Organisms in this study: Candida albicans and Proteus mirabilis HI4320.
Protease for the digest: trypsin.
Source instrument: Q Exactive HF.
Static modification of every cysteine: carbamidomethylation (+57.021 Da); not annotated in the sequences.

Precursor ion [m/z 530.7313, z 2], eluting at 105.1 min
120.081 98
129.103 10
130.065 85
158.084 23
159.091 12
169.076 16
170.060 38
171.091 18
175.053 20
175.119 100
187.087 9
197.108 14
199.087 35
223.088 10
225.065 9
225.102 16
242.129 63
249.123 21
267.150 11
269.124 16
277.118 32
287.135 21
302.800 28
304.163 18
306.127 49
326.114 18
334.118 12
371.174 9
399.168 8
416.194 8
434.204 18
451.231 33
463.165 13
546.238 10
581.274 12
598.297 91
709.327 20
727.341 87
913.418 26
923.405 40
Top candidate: M[+15.9949]WEFFER
Assignment confidence: 0.99
Lower-ranked matches: none
Theoretical neutral mass: 1059.4484 Da
Mass error: -0.3 ppm
Share of listed intensity explained: 58%
Backbone bonds with an ion: 6 of 6
Observed mass: 1059.448 Da
Fragment matches: 175.119 -> y1 | 304.163 -> y2 | 451.231 -> y3 | 598.297 -> y4 | 727.341 -> y5 | 913.418 -> y6 | 334.118 -> b2 | 463.165 -> b3 | 287.135 -> y2-NH3 | 434.204 -> y3-NH3 | 581.274 -> y4-NH3 | 709.327 -> y5-H2O | 399.168 -> b3-CH4SO | 546.238 -> b4-CH4SO | 306.127 -> a2 | 249.123 -> internal EF-CO | 277.118 -> internal EF | 120.081 -> Imm-F | 159.091 -> Imm-W